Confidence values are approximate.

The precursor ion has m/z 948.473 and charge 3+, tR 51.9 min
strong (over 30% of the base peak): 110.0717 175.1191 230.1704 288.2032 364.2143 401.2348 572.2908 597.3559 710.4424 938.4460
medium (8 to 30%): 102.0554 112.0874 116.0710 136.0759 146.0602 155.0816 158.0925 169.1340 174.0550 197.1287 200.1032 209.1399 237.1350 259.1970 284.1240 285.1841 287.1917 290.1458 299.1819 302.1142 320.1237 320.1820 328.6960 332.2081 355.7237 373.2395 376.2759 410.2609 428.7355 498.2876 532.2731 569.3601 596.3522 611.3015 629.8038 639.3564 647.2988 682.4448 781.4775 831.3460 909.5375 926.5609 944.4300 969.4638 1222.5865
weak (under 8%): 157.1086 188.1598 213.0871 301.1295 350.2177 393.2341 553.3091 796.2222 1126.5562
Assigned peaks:
175.1191  y1 +R
290.1458  y2 +D
328.6960  y5^2 +PLR
364.2143  y6^2 +A
428.7355  y7^2 +E
572.2908  y10^2 +ASE
629.8038  y11^2 +D
287.1917  b1 +(tmt)-G
401.2348  b2 +N
498.2876  b3 +P
597.3559  b4 +V
710.4424  b5 +I
781.4775  b6 +A
909.5375  b7 +Q
157.1086  y1-H2O
158.0925  y1-NH3
639.3564  y5-NH3
320.1820  y5-NH3^2
1126.5562  y10-NH3
259.1970  a1
373.2395  a2
569.3601  a4
682.4448  a5
169.1340  PV-CO internal
197.1287  PV internal
200.1032  AQ internal
302.1142  W(kyn)E-H2O internal
320.1237  W(kyn)E internal
102.0554  immonium E
112.0874  immonium R-NH3
230.1704  tag ion
Candidate peptides:
1) (tmt)-GNPVIAQW(kyn)EEVEDASEEAPLRDR | 85%
PTMs: a TMT 6/10/11-plex tag on the N-terminus and oxidation to kynurenine on W8; Calculated monoisotopic mass: 2842.3936 Da; Explained intensity: 59%; Backbone bonds with an ion: 14 of 22; Residues whose order the peaks leave open: W8-E12, A14-E16, P19-R21

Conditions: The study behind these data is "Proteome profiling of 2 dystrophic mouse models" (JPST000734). Sample organism: Mus musculus. Sample details: strain: C57BL/6 background; material: tibialis anterior muscle; health: mixed: healthy and Duchenne muscular dystrophy models; time: 16 weeks of age; multiplexed genotypes: wild type, mdx, mdx52 (3 mice each); fraction: IEF fraction 21. Protein digestion was performed with trypsin. Recorded with HCD fragmentation (instrument: Q Exactive).